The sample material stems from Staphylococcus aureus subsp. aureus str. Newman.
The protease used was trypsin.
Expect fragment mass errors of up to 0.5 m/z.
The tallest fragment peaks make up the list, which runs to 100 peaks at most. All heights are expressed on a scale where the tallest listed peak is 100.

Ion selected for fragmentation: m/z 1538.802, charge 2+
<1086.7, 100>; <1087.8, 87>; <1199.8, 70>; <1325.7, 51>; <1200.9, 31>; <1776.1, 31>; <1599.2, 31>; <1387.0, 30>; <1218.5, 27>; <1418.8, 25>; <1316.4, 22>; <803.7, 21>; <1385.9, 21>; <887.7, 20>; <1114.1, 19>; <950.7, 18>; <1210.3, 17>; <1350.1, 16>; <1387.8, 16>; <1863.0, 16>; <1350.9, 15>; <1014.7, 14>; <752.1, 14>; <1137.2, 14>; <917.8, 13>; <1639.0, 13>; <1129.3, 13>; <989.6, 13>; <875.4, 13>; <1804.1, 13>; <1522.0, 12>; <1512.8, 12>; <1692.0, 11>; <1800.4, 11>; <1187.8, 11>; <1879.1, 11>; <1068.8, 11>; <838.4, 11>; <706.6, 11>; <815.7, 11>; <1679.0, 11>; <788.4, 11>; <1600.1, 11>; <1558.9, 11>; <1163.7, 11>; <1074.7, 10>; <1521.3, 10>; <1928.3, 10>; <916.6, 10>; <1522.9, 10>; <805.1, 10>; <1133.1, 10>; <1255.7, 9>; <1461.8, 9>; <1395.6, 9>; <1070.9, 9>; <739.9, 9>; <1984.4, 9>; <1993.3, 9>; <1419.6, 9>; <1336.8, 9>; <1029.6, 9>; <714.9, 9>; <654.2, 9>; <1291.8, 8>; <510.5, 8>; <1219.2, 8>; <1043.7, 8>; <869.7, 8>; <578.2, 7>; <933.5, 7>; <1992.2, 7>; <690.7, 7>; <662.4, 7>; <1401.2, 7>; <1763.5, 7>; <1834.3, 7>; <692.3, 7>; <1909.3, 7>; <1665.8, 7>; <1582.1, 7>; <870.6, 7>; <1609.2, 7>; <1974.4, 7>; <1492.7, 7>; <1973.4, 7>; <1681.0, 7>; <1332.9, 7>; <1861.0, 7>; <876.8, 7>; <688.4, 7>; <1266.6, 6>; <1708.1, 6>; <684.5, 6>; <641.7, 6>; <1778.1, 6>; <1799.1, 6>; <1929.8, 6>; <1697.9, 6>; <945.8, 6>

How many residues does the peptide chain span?
27 residues long.

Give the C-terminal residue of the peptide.
Lysine [K].

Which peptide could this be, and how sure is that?
VAAADTIYPFTQAENVWLPNK[+8.0142]NDIIEK[+8.0142]
Estimated confidence: 0.99
Close rivals: nothing close

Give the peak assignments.
510.5: y_4 | 989.6: y_8 | 1086.7: y_9 +P | 1199.8: y_10 +L | 1385.9: y_11 +W | 1599.2: y_13 +NV | 1799.1: y_15 +AE | 1014.7: y_17^2 +TQ | 1692.0: b_16 | 1068.8: y_9-H2O | 1332.9: b_13-NH3 | 1461.8: b_14-NH3 | 1861.0: b_17-NH3 | 1087.8: y_9 iso1 | 1200.9: y_10 iso1 | 1600.1: y_13 iso1

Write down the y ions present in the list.
y4, y8, y9, y10, y11, y13, y15 and y17.

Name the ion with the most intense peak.
The annotation at m/z 1086.7 is y_9, which stands for the last 9 residues (PNKNDIIEK), charge 1+.